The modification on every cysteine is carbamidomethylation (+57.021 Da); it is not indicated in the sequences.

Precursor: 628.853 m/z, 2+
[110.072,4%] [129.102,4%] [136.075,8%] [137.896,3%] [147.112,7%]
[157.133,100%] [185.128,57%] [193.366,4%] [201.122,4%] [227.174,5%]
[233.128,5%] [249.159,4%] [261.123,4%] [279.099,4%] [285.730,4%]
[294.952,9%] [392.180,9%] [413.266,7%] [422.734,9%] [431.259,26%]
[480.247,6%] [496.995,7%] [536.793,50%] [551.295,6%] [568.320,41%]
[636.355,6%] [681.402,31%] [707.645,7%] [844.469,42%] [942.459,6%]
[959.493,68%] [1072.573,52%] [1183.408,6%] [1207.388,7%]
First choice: AILDYIHNGLK [confident, 99%]
PTMs: none
Molecular formula: C58H93N15O16
Monoisotopic mass: 1255.6925 Da
Matched intensity: 87%
Bonds covered: 7 of 10
From protein: Ubiquitin carboxyl-terminal hydrolase 38 (USP38, Q8NB14)
Protein positions: 102-112
Organism: Homo sapiens
Order taken from the database: A1-I2, N8-L10
Peaks accounted for: 110.07 = imm(H); 129.10 = y1-H2O; 136.08 = imm(Y); 147.11 = y1; 157.13 = a2; 185.13 = b2; 227.17 = int(IL); 279.10 = int(DY); 392.18 = int(LDY); 422.73 = y7++; 431.26 = y4; 480.25 = y8++; 536.79 = y9++; 551.30 = y5-NH3; 568.32 = y5; 681.40 = y6; 844.47 = y7; 942.46 = y8-NH3; 959.49 = y8; 1072.57 = y9

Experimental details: The sample comes from Homo sapiens. The peptide ions were fragmented by HCD.